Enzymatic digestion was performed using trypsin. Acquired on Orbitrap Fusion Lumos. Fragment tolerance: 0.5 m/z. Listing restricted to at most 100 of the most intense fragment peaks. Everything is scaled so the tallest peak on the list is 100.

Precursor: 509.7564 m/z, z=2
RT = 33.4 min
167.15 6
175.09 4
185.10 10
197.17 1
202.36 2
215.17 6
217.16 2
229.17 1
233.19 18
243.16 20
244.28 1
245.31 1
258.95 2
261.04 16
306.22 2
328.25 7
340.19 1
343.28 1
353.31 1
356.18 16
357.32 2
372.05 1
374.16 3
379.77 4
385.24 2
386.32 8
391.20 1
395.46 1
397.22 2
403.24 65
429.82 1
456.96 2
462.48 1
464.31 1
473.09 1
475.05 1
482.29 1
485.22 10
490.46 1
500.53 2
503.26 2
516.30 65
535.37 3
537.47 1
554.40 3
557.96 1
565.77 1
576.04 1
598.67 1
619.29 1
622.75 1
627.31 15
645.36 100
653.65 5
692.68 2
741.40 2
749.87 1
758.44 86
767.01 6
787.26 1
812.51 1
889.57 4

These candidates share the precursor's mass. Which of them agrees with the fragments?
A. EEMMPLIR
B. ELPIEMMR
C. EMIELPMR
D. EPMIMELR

Result: C, EMIELPMR. The b and y ions that match come to 3 for A, 6 for B, 12 for C and 2 for D.

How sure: confident, 99%
Interpreted peaks:
175.09	y1
403.24	y3
516.30	y4
645.36	y5
758.44	y6
379.77	y6++
889.57	y7
261.04	b2
374.16	b3
503.26	b4
385.24	y3-H2O
386.32	y3-NH3
627.31	y5-H2O
243.16	b2-H2O
356.18	b3-H2O
485.22	b4-H2O
233.19	a2
357.32	b3-H2O isotope